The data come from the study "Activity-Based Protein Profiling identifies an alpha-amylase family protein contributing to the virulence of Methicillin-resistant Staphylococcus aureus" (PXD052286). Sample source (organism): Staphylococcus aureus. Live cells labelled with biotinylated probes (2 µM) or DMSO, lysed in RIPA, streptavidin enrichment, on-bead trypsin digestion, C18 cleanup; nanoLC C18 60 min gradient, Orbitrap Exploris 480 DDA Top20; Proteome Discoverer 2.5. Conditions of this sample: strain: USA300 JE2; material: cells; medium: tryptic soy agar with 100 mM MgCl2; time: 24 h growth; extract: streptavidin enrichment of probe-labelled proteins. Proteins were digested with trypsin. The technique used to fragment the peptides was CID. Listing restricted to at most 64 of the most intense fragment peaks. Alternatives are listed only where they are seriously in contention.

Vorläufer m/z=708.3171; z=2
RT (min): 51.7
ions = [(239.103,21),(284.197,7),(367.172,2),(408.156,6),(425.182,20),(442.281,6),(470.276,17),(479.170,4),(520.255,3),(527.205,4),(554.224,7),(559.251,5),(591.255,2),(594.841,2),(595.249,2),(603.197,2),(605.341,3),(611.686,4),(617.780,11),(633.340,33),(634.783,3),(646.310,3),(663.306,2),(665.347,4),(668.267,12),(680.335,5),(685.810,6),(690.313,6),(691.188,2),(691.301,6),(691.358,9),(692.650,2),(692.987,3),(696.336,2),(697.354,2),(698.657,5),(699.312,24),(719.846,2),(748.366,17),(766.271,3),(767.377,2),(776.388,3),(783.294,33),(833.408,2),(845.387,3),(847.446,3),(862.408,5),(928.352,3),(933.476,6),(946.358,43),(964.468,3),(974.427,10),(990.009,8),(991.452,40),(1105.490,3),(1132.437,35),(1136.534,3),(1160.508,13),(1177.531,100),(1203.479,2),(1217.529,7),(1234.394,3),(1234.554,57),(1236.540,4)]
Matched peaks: 239.103 is y2 | 284.197 is b3 | 425.182 is y3 | 442.281 is a4 | 470.276 is b4 | 554.224 is y4 | 605.341 is a5 | 633.340 is b5 | 668.267 is y5 | 699.312 is precursor-H2O²⁺ | 748.366 is b6 | 766.271 is y6-NH3 | 783.294 is y6 | 845.387 is b7-NH3 | 862.408 is b7 | 928.352 is y7-H2O | 946.358 is y7 | 974.427 is b8-NH3 | 991.452 is b8 | 1132.437 is y8 | 1160.508 is b9-NH3 | 1177.531 is b9 | 1203.479 is y9 | 1217.529 is b10-NH3 | 1234.554 is b10
Suggested sequence: VIAWYDNEWGY (confidence 99%)
PTMs: none; Theoretical neutral mass: 1414.6194 Da; Mass error: +0.2 ppm; Intensity explained: 78%; Bonds covered: 9 of 10; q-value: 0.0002; Protein match: Glyceraldehyde-3-phosphate dehydrogenase 2 (gapA2, P64180); Location: 307-317; Species: Staphylococcus aureus; Measured neutral mass: 1414.620 Da; Termini: one end was not made by the enzyme